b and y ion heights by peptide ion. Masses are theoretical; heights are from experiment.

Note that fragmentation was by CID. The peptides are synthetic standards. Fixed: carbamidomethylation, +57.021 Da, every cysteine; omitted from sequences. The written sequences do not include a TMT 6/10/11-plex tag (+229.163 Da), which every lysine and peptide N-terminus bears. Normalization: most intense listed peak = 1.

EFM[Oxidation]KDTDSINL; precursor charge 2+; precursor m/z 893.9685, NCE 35
(1541.792 0.010)(b9)  (1428.708 0.030)(b8)
(1341.676 0.010)(b7)  (1281.656 0.010)(y9)
(1226.649 0.020)(b6)  (1134.620 0.020)(y8)
(1125.601 0.060)(b5)  (828.421 0.760)(b10 2+)
(771.400 0.380)(b9 2+)  (714.858 0.210)(b8 2+)
(671.342 1.000)(b7 2+)  (662.336 0.070)(y6)
(653.317 0.020)(b3)  (641.332 0.010)(y9 2+)
(613.828 0.010)(b6 2+)  (563.304 0.240)(b5 2+)
(506.281 0.040)(b2)  (359.229 0.050)(y3)

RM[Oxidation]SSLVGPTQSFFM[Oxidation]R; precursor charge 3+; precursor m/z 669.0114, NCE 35
(919.523 0.500)(b6)  (703.323 0.500)(y5)
(651.856 0.500)(b10 2+)  (620.339 1.000)(b3)
(515.245 0.500)(y8 2+)  (460.265 1.000)(b6 2+)

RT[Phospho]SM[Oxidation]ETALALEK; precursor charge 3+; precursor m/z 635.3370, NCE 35
(1337.718 0.010)(y10)  (1286.601 0.010)(b9)
(1103.651 0.050)(y8)  (1102.480 0.020)(b7)
(974.608 0.090)(y7)  (930.395 0.020)(b5)
(873.561 0.180)(y6)  (802.524 0.260)(y5)
(801.353 0.030)(b4)  (764.868 0.560)(b11 2+)
(759.870 0.040)(y11 2+)  (700.346 0.910)(b10 2+)
(689.440 0.770)(y4)  (669.363 0.060)(y10 2+)
(654.317 0.020)(b3)  (643.804 0.960)(b9 2+)
(625.847 0.110)(y9 2+)  (618.402 0.930)(y3)
(608.286 1.000)(b8 2+)  (567.285 0.070)(b2)
(552.329 0.540)(y8 2+)  (516.225 0.130)(b6 2+)
(505.318 0.980)(y2)  (487.808 0.080)(y7 2+)
(465.701 0.180)(b5 2+)  (401.765 0.080)(y5 2+)
(386.271 0.010)(b1)  (376.276 0.590)(y1)
(345.223 0.020)(y4 2+)  (327.662 0.010)(b3 2+)
(309.705 0.020)(y3 2+)  (284.146 0.030)(b2 2+)

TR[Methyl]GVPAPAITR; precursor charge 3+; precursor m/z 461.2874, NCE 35
(993.604 0.100)(b8)  (881.520 0.050)(y9)
(825.514 0.150)(b6)  (824.499 0.060)(y8)
(725.430 0.430)(y7)  (657.424 0.090)(b4)
(628.378 0.150)(y6)  (604.372 0.490)(b10 2+)
(558.356 0.320)(b3)  (557.341 1.000)(y5)
(553.848 0.480)(b9 2+)  (526.322 0.030)(y10 2+)
(501.335 0.010)(b2)  (497.306 0.740)(b8 2+)
(441.264 0.210)(y9 2+)  (413.261 0.490)(b6 2+)
(412.753 0.060)(y8 2+)  (389.251 0.130)(y3)
(377.742 0.100)(b5 2+)  (363.219 0.250)(y7 2+)
(331.218 0.040)(b1)  (329.216 0.150)(b4 2+)
(279.682 0.600)(b3 2+)  (276.167 0.060)(y2)
(251.171 0.130)(b2 2+)  (230.648 0.060)(y4 2+)
(195.129 0.010)(y3 2+)  (175.119 0.240)(y1)

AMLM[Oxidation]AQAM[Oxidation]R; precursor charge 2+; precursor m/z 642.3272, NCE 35
(1109.536 0.200)(b8)  (983.447 0.200)(y8)
(891.463 0.400)(b6)  (852.407 0.200)(y7)
(692.367 0.200)(b4)  (592.287 1.000)(y5)
(545.332 0.600)(b3)  (432.248 0.400)(b2)
(301.207 0.400)(b1)